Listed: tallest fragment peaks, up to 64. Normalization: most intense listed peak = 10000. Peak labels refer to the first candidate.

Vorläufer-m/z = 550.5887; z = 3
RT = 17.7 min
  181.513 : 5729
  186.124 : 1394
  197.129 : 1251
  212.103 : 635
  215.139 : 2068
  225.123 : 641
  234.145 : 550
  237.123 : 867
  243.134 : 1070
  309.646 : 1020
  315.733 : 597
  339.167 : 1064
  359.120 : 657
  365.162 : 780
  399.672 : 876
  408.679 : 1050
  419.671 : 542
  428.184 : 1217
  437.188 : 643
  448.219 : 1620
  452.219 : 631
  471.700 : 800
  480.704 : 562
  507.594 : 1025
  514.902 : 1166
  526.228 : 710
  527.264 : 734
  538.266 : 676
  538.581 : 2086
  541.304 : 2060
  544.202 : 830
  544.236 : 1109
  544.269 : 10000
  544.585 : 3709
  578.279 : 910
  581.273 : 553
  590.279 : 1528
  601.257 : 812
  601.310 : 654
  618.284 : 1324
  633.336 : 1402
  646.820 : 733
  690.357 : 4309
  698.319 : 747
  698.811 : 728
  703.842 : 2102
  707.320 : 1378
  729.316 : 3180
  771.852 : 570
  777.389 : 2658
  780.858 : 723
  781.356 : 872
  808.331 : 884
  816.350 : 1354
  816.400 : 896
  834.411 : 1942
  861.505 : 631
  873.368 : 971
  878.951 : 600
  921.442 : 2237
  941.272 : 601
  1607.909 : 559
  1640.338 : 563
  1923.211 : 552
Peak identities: 237.123 [y2], 448.219 [y4], 633.336 [y6], 690.357 [y7], 777.389 [y8], 834.411 [y9], 921.442 [y10], 186.124 [b2], 544.236 [b6], 601.257 [b7], 729.316 [b8], 365.162 [b8++], 816.350 [b9], 408.679 [b9++], 873.368 [b10], 437.188 [b10++], 480.704 [b11++], 707.320 [b16++], 780.858 [b17++], 816.400 [y9-H2O], 452.219 [y10-H2O++], 526.228 [b6-H2O], 399.672 [b9-H2O++], 428.184 [b10-H2O++], 471.700 [b11-H2O++], 698.319 [b16-H2O++], 698.811 [b16-NH3++], 771.852 [b17-H2O++], 544.585 [precursor-H2O+++], 212.103 [internal-PN], 359.120 [internal-GGED], 781.356 [b17++ isotope]
Match: GKGGEDGQSGSGGKPNFA (prob. 99%)
Elemental formula: C67H104N22O27
Theoretical neutral mass: 1648.7441 Da
Mass error: +0.1 ppm
Cleavages seen: 11 of 17
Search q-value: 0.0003
Stretches of unproven order: G1-K2, G3-D6, G13-K14, P15-N16

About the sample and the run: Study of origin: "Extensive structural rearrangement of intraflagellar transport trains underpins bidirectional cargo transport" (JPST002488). Sampled organism(s): Chlamydomonas reinhardtii. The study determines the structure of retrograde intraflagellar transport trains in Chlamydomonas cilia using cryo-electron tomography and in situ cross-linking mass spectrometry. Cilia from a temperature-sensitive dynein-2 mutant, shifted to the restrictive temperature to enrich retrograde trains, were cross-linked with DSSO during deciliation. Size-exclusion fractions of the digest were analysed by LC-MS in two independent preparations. The proteins were cleaved with trypsin. MS/MS acquired on Orbitrap Eclipse.